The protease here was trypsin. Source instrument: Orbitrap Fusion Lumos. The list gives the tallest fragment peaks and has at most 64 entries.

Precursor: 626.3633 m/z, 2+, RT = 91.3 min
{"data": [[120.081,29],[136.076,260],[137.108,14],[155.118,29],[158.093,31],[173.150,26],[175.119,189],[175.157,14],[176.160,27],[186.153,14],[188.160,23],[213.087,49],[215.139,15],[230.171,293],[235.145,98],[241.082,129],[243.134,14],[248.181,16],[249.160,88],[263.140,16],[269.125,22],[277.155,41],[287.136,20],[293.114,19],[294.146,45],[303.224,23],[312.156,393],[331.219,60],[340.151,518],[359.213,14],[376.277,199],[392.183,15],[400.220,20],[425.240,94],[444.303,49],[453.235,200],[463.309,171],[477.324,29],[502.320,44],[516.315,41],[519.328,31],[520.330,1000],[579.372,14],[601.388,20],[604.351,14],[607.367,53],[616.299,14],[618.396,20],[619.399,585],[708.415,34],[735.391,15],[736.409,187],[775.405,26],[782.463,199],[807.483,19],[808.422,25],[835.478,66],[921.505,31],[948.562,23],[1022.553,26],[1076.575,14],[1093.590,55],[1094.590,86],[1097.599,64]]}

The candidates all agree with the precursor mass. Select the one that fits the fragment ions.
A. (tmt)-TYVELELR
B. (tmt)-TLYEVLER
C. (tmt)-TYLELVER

B
b and y ions with a match: 4 for A, 10 for B and 7 for C.

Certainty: almost certain, 99%
Annotated peaks: 136.076 imm Y; 158.093 y1-NH3; 175.119 y1; 230.171 tag ion; 287.136 y2-NH3; 303.224 a1; 331.219 b1; 400.220 y3-NH3; 444.303 b2; 516.315 y4; 579.372 a3; 607.367 b3; 708.415 a4; 736.409 b4; 807.483 a5; 808.422 y6; 835.478 b5; 921.505 y7; 948.562 b6